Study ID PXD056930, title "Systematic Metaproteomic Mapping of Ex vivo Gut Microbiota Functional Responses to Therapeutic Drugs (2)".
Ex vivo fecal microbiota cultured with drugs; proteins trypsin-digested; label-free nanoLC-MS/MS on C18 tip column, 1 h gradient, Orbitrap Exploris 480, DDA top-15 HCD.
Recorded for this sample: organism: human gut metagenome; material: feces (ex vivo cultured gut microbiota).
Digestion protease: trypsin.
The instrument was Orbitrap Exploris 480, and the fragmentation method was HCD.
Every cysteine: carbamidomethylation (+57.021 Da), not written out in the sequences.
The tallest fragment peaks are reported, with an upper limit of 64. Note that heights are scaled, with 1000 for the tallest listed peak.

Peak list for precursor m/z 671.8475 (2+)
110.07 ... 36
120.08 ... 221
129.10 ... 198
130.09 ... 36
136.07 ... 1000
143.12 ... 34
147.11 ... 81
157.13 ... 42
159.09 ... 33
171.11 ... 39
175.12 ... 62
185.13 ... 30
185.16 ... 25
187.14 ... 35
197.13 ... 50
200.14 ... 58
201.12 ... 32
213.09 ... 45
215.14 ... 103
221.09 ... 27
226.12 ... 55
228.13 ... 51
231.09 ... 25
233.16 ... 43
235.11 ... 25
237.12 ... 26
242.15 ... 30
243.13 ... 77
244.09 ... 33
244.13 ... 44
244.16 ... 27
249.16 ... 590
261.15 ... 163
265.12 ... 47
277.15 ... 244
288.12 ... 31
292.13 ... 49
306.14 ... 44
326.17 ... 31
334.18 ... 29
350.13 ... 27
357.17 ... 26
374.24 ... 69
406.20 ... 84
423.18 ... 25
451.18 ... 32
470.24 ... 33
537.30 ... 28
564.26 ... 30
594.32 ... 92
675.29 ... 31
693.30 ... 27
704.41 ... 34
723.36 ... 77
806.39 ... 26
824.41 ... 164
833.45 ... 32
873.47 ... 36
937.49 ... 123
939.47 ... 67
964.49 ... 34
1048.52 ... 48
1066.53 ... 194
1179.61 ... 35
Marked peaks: 147.11 [y1], 261.15 [y2], 374.24 [y3], 537.30 [y4], 594.32 [y5], 723.36 [y6], 824.41 [y7], 937.49 [y8], 1066.53 [y9], 1179.61 [y10], 277.15 [b2], 406.20 [b3], 806.39 [b7], 129.10 [y1-H2O], 130.09 [y1-NH3], 244.13 [y2-NH3], 1048.52 [y9-H2O], 249.16 [a2], 187.14 [internal LT-CO], 197.13 [internal LT-H2O], 200.14 [internal IN-CO], 213.09 [internal TE-H2O], 215.14 [internal LT], 221.09 [internal GY], 228.13 [internal IN], 231.09 [internal TE], 243.13 [internal LE], 288.12 [internal TEG], 334.18 [internal GYI], 350.13 [internal EGY], 451.18 [internal TEGY], 136.07 [immonium Y]
Leading candidate: YLELTEGYINK - very high
Modifications: none
Error: -0.9 ppm
Matched intensity: 74%
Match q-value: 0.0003
Measured neutral mass: 1341.680 Da
Order not shown by the fragments: none
Further peaks fit a co-eluting peptide: AAYAMEGPVYLR/2 at m/z 670.84, with 175.12 [y1], 306.14 [b3], 704.41 [y6], 833.45 [y7], 964.49 [y8]